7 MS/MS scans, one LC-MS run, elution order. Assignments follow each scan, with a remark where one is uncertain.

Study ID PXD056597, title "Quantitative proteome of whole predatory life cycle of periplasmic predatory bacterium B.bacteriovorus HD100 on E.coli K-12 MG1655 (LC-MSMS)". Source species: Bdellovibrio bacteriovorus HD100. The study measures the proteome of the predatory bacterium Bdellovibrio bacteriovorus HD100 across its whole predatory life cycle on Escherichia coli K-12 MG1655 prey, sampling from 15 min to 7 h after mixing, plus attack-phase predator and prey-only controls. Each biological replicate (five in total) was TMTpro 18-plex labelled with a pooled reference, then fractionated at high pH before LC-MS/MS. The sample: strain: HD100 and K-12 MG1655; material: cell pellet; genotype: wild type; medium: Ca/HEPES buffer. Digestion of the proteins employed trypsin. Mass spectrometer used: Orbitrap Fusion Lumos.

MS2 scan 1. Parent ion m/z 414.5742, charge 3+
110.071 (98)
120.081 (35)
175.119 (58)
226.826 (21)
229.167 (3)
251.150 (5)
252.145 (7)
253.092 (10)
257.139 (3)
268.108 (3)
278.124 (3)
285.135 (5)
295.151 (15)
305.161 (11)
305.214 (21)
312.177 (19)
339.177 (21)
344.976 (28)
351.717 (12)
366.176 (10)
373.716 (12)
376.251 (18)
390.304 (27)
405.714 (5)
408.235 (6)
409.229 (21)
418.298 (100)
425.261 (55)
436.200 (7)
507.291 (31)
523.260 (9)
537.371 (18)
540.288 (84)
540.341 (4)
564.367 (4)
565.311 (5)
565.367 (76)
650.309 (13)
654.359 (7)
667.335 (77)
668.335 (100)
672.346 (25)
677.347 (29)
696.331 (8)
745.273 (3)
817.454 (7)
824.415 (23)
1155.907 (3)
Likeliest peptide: [TMTpro]-LFHDIHR
Estimated probability: 99%
Precursor error: +0.5 ppm; Source protein: Aspartate aminotransferase (B9G79_11495, A0A1Z3N9M2)
Interpreted peaks:
110.071 (98) = immonium H
120.081 (35) = immonium F
175.119 (58) = y(1)
226.826 (21) = ?
229.167 (3) = ?
251.150 (5) = IH internal
252.145 (7) = ?
253.092 (10) = HD internal
257.139 (3) = FH-CO internal
268.108 (3) = ?
278.124 (3) = ?
285.135 (5) = FH internal
295.151 (15) = y(2)-NH3
305.161 (11) = ?
305.214 (21) = intact tag
312.177 (19) = y(2)
339.177 (21) = y(5)^2+
344.976 (28) = ?
351.717 (12) = b(3)^2+
366.176 (10) = HDI internal
373.716 (12) = ?
376.251 (18) = ?
390.304 (27) = a(1)
405.714 (5) = ?
408.235 (6) = y(3)-NH3
409.229 (21) = b(4)^2+
418.298 (100) = b(1)
425.261 (55) = y(3)
436.200 (7) = ?
507.291 (31) = ?
523.260 (9) = y(4)-NH3
537.371 (18) = a(2)
540.288 (84) = y(4)
540.341 (4) = ?
564.367 (4) = ?
565.311 (5) = ?
565.367 (76) = b(2)
650.309 (13) = ?
654.359 (7) = ?
667.335 (77) = ?
668.335 (100) = ?
672.346 (25) = ?
677.347 (29) = y(5)
696.331 (8) = ?
745.273 (3) = ?
817.454 (7) = b(4)
824.415 (23) = y(6)
1155.907 (3) = ?

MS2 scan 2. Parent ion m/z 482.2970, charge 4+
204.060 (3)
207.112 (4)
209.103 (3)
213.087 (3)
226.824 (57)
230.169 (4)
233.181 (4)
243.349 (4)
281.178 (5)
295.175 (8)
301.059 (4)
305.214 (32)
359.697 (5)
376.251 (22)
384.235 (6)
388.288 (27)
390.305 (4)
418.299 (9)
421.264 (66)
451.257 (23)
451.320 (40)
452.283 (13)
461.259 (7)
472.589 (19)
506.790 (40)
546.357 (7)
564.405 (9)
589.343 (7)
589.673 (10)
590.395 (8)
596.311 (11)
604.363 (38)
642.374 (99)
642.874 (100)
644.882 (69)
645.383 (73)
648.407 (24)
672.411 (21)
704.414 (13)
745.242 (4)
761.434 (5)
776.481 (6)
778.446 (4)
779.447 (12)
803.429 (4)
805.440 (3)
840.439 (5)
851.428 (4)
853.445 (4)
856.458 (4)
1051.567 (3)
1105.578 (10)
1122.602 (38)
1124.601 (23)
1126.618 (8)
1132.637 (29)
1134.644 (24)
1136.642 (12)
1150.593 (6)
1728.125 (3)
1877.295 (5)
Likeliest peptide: [TMTpro]-FHEK[TMTpro]PDLK[TMTpro]
Estimated probability: 90%
Precursor error: +1.7 ppm; Source protein: mannose-1-phosphate guanylyltransferase (manC, Q6MJ44)
Interpreted peaks:
204.060 (3) = ?
207.112 (4) = ?
209.103 (3) = ?
213.087 (3) = ?
226.824 (57) = ?
230.169 (4) = ?
233.181 (4) = ?
243.349 (4) = ?
281.178 (5) = ?
295.175 (8) = b(2)^2+
301.059 (4) = ?
305.214 (32) = intact tag
359.697 (5) = b(3)^2+
376.251 (22) = ?
384.235 (6) = b(4)^3+
388.288 (27) = ?
390.305 (4) = ?
418.299 (9) = ?
421.264 (66) = ?
451.257 (23) = ?
451.320 (40) = y(1)
452.283 (13) = b(1)
461.259 (7) = ?
472.589 (19) = ?
506.790 (40) = ?
546.357 (7) = ?
564.405 (9) = y(2)
589.343 (7) = b(2)
589.673 (10) = ?
590.395 (8) = ?
596.311 (11) = ?
604.363 (38) = ?
642.374 (99) = ?
642.874 (100) = ?
644.882 (69) = ?
645.383 (73) = ?
648.407 (24) = ?
672.411 (21) = ?
704.414 (13) = ?
745.242 (4) = ?
761.434 (5) = ?
776.481 (6) = y(4)
778.446 (4) = ?
779.447 (12) = ?
803.429 (4) = ?
805.440 (3) = ?
840.439 (5) = ?
851.428 (4) = ?
853.445 (4) = ?
856.458 (4) = ?
1051.567 (3) = ?
1105.578 (10) = ?
1122.602 (38) = ?
1124.601 (23) = ?
1126.618 (8) = ?
1132.637 (29) = ?
1134.644 (24) = ?
1136.642 (12) = ?
1150.593 (6) = ?
1728.125 (3) = ?
1877.295 (5) = ?

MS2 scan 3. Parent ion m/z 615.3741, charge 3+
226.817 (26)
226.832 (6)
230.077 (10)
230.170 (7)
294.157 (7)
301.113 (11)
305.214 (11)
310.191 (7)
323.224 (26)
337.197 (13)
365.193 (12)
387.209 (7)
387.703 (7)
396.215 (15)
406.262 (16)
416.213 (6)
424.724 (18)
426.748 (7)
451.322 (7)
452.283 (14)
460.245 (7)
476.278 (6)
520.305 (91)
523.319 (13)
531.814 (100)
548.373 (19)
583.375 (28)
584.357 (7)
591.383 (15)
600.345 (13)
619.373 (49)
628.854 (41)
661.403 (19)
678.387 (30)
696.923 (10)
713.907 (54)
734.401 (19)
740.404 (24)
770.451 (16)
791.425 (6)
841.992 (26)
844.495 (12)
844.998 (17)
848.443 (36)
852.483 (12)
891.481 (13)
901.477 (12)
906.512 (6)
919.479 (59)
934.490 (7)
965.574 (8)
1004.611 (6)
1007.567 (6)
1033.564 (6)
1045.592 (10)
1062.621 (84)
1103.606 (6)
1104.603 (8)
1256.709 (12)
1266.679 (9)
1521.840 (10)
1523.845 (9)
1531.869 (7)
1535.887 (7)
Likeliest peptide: [TMTpro]-FAPK[TMTpro]DEPK[TMTpro]
Estimated probability: 90%
Precursor error: -1.1 ppm; Source protein: Glutathione peroxidase (B9G79_15750, A0A1Z3NBU9)
Interpreted peaks:
226.817 (26) = ?
226.832 (6) = ?
230.077 (10) = ?
230.170 (7) = ?
294.157 (7) = ?
301.113 (11) = ?
305.214 (11) = intact tag
310.191 (7) = ?
323.224 (26) = ?
337.197 (13) = ?
365.193 (12) = ?
387.209 (7) = ?
387.703 (7) = ?
396.215 (15) = ?
406.262 (16) = ?
416.213 (6) = ?
424.724 (18) = ?
426.748 (7) = ?
451.322 (7) = y(1)
452.283 (14) = b(1)
460.245 (7) = ?
476.278 (6) = ?
520.305 (91) = ?
523.319 (13) = b(2)
531.814 (100) = ?
548.373 (19) = y(2)
583.375 (28) = ?
584.357 (7) = b(5)^2+
591.383 (15) = ?
600.345 (13) = ?
619.373 (49) = ?
628.854 (41) = ?
661.403 (19) = y(6)^2+
678.387 (30) = ?
696.923 (10) = y(7)^2+
713.907 (54) = ?
734.401 (19) = ?
740.404 (24) = ?
770.451 (16) = ?
791.425 (6) = ?
841.992 (26) = ?
844.495 (12) = ?
844.998 (17) = ?
848.443 (36) = ?
852.483 (12) = ?
891.481 (13) = ?
901.477 (12) = ?
906.512 (6) = ?
919.479 (59) = ?
934.490 (7) = ?
965.574 (8) = ?
1004.611 (6) = ?
1007.567 (6) = ?
1033.564 (6) = ?
1045.592 (10) = ?
1062.621 (84) = ?
1103.606 (6) = ?
1104.603 (8) = ?
1256.709 (12) = ?
1266.679 (9) = ?
1521.840 (10) = ?
1523.845 (9) = ?
1531.869 (7) = ?
1535.887 (7) = ?

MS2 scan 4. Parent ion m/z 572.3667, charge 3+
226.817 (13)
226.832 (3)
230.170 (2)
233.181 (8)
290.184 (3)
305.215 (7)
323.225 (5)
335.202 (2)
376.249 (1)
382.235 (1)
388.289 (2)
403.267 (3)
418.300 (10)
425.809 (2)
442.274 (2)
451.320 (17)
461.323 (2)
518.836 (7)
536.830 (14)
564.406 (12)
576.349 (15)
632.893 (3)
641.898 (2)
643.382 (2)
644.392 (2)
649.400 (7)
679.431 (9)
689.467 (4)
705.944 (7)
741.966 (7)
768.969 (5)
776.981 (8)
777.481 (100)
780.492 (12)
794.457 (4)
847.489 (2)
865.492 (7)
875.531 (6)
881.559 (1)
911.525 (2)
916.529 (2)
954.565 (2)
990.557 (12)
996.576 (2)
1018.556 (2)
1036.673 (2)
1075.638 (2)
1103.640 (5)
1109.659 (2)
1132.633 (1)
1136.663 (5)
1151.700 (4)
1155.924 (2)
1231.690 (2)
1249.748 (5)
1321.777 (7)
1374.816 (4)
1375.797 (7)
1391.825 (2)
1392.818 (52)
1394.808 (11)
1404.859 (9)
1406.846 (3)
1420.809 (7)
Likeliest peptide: [TMTpro]-IK[TMTpro]ADDIK[TMTpro]
Estimated probability: 95%
Precursor error: -1.6 ppm; Source protein: DUF3972 domain-containing protein (Bd3881, Q6MGP3)
Interpreted peaks:
226.817 (13) = ?
226.832 (3) = ?
230.170 (2) = ?
233.181 (8) = ?
290.184 (3) = ?
305.215 (7) = intact tag
323.225 (5) = ?
335.202 (2) = ?
376.249 (1) = ?
382.235 (1) = ?
388.289 (2) = ?
403.267 (3) = ?
418.300 (10) = b(1)
425.809 (2) = b(2)^2+
442.274 (2) = ?
451.320 (17) = y(1)
461.323 (2) = b(3)^2+
518.836 (7) = b(4)^2+
536.830 (14) = ?
564.406 (12) = y(2)
576.349 (15) = b(5)^2+
632.893 (3) = b(6)^2+
641.898 (2) = ?
643.382 (2) = ?
644.392 (2) = ?
649.400 (7) = y(6)^2+
679.431 (9) = y(3)
689.467 (4) = ?
705.944 (7) = ?
741.966 (7) = ?
768.969 (5) = ?
776.981 (8) = ?
777.481 (100) = ?
780.492 (12) = ?
794.457 (4) = y(4)
847.489 (2) = y(5)-H2O
865.492 (7) = y(5)
875.531 (6) = ?
881.559 (1) = ?
911.525 (2) = ?
916.529 (2) = ?
954.565 (2) = ?
990.557 (12) = ?
996.576 (2) = ?
1018.556 (2) = ?
1036.673 (2) = b(4)
1075.638 (2) = ?
1103.640 (5) = ?
1109.659 (2) = ?
1132.633 (1) = ?
1136.663 (5) = ?
1151.700 (4) = b(5)
1155.924 (2) = ?
1231.690 (2) = ?
1249.748 (5) = ?
1321.777 (7) = ?
1374.816 (4) = ?
1375.797 (7) = ?
1391.825 (2) = ?
1392.818 (52) = ?
1394.808 (11) = ?
1404.859 (9) = ?
1406.846 (3) = ?
1420.809 (7) = ?

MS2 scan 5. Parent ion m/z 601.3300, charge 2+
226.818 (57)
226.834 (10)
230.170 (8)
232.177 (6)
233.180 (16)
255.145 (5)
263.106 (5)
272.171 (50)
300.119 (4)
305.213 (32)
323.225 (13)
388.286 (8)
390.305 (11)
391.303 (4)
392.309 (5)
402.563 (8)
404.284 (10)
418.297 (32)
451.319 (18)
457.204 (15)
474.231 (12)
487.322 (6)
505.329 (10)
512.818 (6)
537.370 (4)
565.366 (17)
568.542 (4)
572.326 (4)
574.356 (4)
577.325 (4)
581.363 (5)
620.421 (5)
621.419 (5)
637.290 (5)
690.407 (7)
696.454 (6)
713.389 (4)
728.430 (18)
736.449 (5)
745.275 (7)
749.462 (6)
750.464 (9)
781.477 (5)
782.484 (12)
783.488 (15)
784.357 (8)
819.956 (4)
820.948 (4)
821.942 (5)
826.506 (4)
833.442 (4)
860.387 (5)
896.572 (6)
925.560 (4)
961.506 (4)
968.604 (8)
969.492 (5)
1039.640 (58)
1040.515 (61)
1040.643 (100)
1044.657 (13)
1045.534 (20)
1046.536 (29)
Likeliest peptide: [TMTpro]-IFYPSDR
Estimated probability: 80%
Interpreted peaks:
226.818 (57) = ?
226.834 (10) = ?
230.170 (8) = ?
232.177 (6) = ?
233.180 (16) = ?
255.145 (5) = ?
263.106 (5) = ?
272.171 (50) = ?
300.119 (4) = ?
305.213 (32) = intact tag
323.225 (13) = ?
388.286 (8) = ?
390.305 (11) = a(1)
391.303 (4) = ?
392.309 (5) = ?
402.563 (8) = ?
404.284 (10) = ?
418.297 (32) = b(1)
451.319 (18) = ?
457.204 (15) = y(4)-NH3
474.231 (12) = y(4)
487.322 (6) = ?
505.329 (10) = ?
512.818 (6) = ?
537.370 (4) = a(2)
565.366 (17) = b(2)
568.542 (4) = ?
572.326 (4) = ?
574.356 (4) = ?
577.325 (4) = ?
581.363 (5) = ?
620.421 (5) = ?
621.419 (5) = ?
637.290 (5) = y(5)
690.407 (7) = ?
696.454 (6) = ?
713.389 (4) = ?
728.430 (18) = b(3)
736.449 (5) = ?
745.275 (7) = ?
749.462 (6) = ?
750.464 (9) = ?
781.477 (5) = ?
782.484 (12) = ?
783.488 (15) = ?
784.357 (8) = y(6)
819.956 (4) = ?
820.948 (4) = ?
821.942 (5) = ?
826.506 (4) = ?
833.442 (4) = ?
860.387 (5) = ?
896.572 (6) = ?
925.560 (4) = ?
961.506 (4) = ?
968.604 (8) = ?
969.492 (5) = ?
1039.640 (58) = ?
1040.515 (61) = ?
1040.643 (100) = ?
1044.657 (13) = ?
1045.534 (20) = ?
1046.536 (29) = ?

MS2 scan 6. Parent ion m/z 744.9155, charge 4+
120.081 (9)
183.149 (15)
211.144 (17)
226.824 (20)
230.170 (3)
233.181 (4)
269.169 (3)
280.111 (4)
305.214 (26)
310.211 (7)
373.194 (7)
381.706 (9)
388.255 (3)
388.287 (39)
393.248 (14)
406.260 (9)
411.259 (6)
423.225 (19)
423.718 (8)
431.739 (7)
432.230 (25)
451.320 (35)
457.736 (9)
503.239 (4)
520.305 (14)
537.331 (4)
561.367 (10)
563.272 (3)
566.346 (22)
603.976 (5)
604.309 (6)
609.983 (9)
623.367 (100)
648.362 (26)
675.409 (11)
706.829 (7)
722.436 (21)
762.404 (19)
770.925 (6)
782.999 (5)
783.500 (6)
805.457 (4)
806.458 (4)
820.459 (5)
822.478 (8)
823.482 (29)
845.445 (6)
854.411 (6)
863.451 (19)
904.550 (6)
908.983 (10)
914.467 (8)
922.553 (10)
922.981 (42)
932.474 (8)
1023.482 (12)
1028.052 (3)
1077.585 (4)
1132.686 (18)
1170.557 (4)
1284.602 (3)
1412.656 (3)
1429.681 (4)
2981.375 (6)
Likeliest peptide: [TMTpro]-TNQNTC[Carbamidomethyl]FNQK[TMTpro]PIVTVGDK[TMTpro]
Estimated probability: 99%
Precursor error: +0.3 ppm; Source protein: DNA-directed RNA polymerase subunit beta (rpoB, Q6MJ09)
Interpreted peaks:
120.081 (9) = immonium F
183.149 (15) = PI-CO internal
211.144 (17) = PI internal
226.824 (20) = ?
230.170 (3) = ?
233.181 (4) = ?
269.169 (3) = ?
280.111 (4) = ?
305.214 (26) = intact tag
310.211 (7) = PIV internal
373.194 (7) = ?
381.706 (9) = ?
388.255 (3) = ?
388.287 (39) = ?
393.248 (14) = ?
406.260 (9) = b(1)
411.259 (6) = PIVT internal
423.225 (19) = ?
423.718 (8) = ?
431.739 (7) = ?
432.230 (25) = ?
451.320 (35) = y(1)
457.736 (9) = ?
503.239 (4) = ?
520.305 (14) = b(2)
537.331 (4) = ?
561.367 (10) = QK[TMTpro] internal
563.272 (3) = ?
566.346 (22) = y(2)
603.976 (5) = ?
604.309 (6) = ?
609.983 (9) = ?
623.367 (100) = y(3)
648.362 (26) = b(3)
675.409 (11) = NQK[TMTpro] internal
706.829 (7) = ?
722.436 (21) = y(4)
762.404 (19) = b(4)
770.925 (6) = ?
782.999 (5) = y(9)^2+
783.500 (6) = y(9)^2+ isotope
805.457 (4) = ?
806.458 (4) = y(5)-NH3
820.459 (5) = ?
822.478 (8) = FNQK[TMTpro] internal
823.482 (29) = y(5)
845.445 (6) = b(5)-H2O
854.411 (6) = ?
863.451 (19) = b(5)
904.550 (6) = y(6)-H2O
908.983 (10) = ?
914.467 (8) = b(10)-NH3^2+
922.553 (10) = y(6)
922.981 (42) = b(10)^2+
932.474 (8) = ?
1023.482 (12) = b(6)
1028.052 (3) = b(12)^2+
1077.585 (4) = b(13)^2+
1132.686 (18) = y(8)
1170.557 (4) = b(7)
1284.602 (3) = b(8)
1412.656 (3) = b(9)
1429.681 (4) = ?
2981.375 (6) = ?

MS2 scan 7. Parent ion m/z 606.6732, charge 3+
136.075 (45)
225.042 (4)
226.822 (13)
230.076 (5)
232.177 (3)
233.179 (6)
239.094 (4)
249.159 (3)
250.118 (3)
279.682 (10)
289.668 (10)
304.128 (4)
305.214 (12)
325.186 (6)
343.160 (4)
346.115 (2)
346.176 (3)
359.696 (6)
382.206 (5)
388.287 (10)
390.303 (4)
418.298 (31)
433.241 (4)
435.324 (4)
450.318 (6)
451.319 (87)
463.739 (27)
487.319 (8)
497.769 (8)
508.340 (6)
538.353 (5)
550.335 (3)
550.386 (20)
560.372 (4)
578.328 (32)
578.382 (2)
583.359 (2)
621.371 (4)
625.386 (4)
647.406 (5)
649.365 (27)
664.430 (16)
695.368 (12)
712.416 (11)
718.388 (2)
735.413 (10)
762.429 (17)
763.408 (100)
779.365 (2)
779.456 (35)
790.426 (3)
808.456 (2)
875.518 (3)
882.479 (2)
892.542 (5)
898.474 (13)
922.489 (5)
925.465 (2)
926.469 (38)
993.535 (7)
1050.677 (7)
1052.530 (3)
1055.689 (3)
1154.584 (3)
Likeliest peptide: [TMTpro]-LC[Carbamidomethyl]ANYIDNVK[TMTpro]
Estimated probability: 99%
Precursor error: -1.4 ppm; Source protein: Serine protein kinase (prkA, Q6MR70)
Interpreted peaks:
136.075 (45) = immonium Y
225.042 (4) = ?
226.822 (13) = ?
230.076 (5) = DN internal
232.177 (3) = ?
233.179 (6) = ?
239.094 (4) = ?
249.159 (3) = ?
250.118 (3) = ?
279.682 (10) = ?
289.668 (10) = ?
304.128 (4) = ?
305.214 (12) = intact tag
325.186 (6) = ?
343.160 (4) = IDN internal
346.115 (2) = C[Carbamidomethyl]AN internal
346.176 (3) = ?
359.696 (6) = ?
382.206 (5) = ?
388.287 (10) = ?
390.303 (4) = a(1)
418.298 (31) = b(1)
433.241 (4) = ?
435.324 (4) = ?
450.318 (6) = ?
451.319 (87) = y(1)
463.739 (27) = ?
487.319 (8) = ?
497.769 (8) = ?
508.340 (6) = ?
538.353 (5) = ?
550.335 (3) = a(2)
550.386 (20) = y(2)
560.372 (4) = ?
578.328 (32) = b(2)
578.382 (2) = ?
583.359 (2) = ?
621.371 (4) = a(3)
625.386 (4) = ?
647.406 (5) = y(3)-NH3
649.365 (27) = b(3)
664.430 (16) = y(3)
695.368 (12) = ?
712.416 (11) = ?
718.388 (2) = ?
735.413 (10) = a(4)
762.429 (17) = y(4)-NH3
763.408 (100) = b(4)
779.365 (2) = ?
779.456 (35) = y(4)
790.426 (3) = ?
808.456 (2) = ?
875.518 (3) = y(5)-NH3
882.479 (2) = ?
892.542 (5) = y(5)
898.474 (13) = a(5)
922.489 (5) = ?
925.465 (2) = ?
926.469 (38) = b(5)
993.535 (7) = ?
1050.677 (7) = ?
1052.530 (3) = ?
1055.689 (3) = ?
1154.584 (3) = b(7)